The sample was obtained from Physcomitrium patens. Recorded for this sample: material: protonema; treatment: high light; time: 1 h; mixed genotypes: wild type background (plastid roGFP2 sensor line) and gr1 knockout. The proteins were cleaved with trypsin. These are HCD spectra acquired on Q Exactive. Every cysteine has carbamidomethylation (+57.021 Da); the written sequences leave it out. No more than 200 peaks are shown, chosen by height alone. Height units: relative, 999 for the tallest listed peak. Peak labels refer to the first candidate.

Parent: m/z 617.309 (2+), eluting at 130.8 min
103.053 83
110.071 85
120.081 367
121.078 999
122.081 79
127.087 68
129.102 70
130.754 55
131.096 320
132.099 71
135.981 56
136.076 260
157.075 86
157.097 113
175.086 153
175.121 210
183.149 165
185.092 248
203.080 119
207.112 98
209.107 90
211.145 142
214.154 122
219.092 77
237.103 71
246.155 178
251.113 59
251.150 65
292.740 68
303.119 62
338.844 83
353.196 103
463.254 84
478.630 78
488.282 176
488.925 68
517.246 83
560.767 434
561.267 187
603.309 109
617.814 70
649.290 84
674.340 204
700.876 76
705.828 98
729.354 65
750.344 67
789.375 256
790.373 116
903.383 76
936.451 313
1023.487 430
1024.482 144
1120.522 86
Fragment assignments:
- y1, 175.121
- y2, 246.155
- y4, 488.282
- y5, 603.309
- y6, 674.340
- y7, 789.375
- y8, 936.451
- y9, 1023.487
- y10, 1120.522
- y10^2+, 560.767
- b2, 211.145
- a2, 183.149
- PS-CO internal, 157.097
- PS internal, 185.092
- Imm-F, 120.081
- y10^2+ isotope, 561.267
- y7 isotope, 790.373
- y9 isotope, 1024.482
Peptide call: LPSFDADIEAR
Certainty: 99%
Close rivals: n/a
PTMs: none | Calculated monoisotopic mass: 1232.6037 Da | Bonds covered: 9 of 10 | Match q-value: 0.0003 | From protein: ACT domain-containing protein (LOC112277534, A0A2K1IDZ6) | Residues: 829-839